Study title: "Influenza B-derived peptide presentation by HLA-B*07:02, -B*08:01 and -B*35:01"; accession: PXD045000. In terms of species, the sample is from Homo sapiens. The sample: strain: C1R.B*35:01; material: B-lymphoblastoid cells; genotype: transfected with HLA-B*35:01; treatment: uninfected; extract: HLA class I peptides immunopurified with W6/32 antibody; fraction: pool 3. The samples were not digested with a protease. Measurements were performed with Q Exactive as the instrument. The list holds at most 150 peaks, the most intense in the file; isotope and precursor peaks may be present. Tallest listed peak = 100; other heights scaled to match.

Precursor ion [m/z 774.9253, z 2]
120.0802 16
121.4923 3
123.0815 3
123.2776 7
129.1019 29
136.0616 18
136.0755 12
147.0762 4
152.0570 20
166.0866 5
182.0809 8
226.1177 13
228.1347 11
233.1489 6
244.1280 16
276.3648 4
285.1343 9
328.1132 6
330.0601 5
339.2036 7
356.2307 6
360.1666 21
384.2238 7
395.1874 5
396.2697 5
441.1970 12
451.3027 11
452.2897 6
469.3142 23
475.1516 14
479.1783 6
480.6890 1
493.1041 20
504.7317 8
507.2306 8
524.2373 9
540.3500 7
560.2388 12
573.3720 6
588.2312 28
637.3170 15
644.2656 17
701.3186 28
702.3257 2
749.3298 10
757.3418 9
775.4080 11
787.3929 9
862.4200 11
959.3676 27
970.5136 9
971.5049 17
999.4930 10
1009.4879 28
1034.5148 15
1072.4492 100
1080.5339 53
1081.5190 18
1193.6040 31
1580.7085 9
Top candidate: LNKLAFLNQFHFG
Probability: 0.99
Chemical formula: C75H109N19O17
Error: +7.2 ppm
Explained intensity: 29%
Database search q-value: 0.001
Source protein: V-type proton ATPase subunit d 1 (ATP6V0D1, P61421)
Protein's organism: Homo sapiens
Precursor neutral mass: 1547.836 Da
Ion assignments: y3 = 360.1666; y4 = 507.2306; y6 = 749.3298; y7 = 862.4200; y8 = 1009.4879; y9 = 1080.5339; y10 = 1193.6040; b2 = 228.1347; b3 = 356.2307; b4 = 469.3142; b5 = 540.3500; b3-NH3 = 339.2036; b4-H2O = 451.3027; b4-NH3 = 452.2897; Imm-F = 120.0802